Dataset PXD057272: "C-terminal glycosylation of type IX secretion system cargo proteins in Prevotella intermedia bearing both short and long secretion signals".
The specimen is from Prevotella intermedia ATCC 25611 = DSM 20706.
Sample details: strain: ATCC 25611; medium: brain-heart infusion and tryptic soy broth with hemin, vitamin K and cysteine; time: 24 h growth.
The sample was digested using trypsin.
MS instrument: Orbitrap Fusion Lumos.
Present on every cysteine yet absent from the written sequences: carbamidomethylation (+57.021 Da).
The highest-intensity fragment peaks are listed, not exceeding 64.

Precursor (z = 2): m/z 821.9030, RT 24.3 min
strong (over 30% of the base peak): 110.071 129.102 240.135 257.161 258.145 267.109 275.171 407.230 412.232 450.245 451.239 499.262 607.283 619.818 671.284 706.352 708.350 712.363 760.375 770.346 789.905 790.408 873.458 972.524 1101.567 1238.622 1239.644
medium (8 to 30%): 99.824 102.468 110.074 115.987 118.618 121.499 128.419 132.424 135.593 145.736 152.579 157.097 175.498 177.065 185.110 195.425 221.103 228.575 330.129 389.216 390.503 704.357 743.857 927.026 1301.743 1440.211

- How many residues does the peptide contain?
  It contains 15 residues.

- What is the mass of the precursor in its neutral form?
  From (m/z − 1.00728) × 2 we get 1641.791 Da.

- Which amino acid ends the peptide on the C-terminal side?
  Residue: lysine (K).

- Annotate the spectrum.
  275.171,y2
412.232,y3
499.262,y4
760.375,y7
873.458,y8
972.524,y9
1101.567,y10
1238.622,y11
619.818,y11^2+
743.857,y13^2+
157.097,b2
258.145,b3
671.284,b6
770.346,b7
257.161,y2-H2O
240.135,b3-H2O
706.352,b7-CH4SO
607.283,b12-H2O^2+
129.102,a2
789.905,prec-CH4SO^2+
267.109,internal HE
110.071,H immonium
790.408,prec-CH4SO^2+ 13C

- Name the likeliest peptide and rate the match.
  {"GVTM(ox)HEVIGGFSHQK": "confident"}

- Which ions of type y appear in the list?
  y2, y3, y4, y7, y8, y9, y10, y11 and y13.

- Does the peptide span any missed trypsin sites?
  Missed sites: 0.

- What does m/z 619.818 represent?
  The signal at m/z 619.818 is annotated y11^2+: the last 11 residues (HEVIGGFSHQK), charge 2+.

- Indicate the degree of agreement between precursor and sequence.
  The m/z calculates to 821.9039, so the error is -1.1 ppm.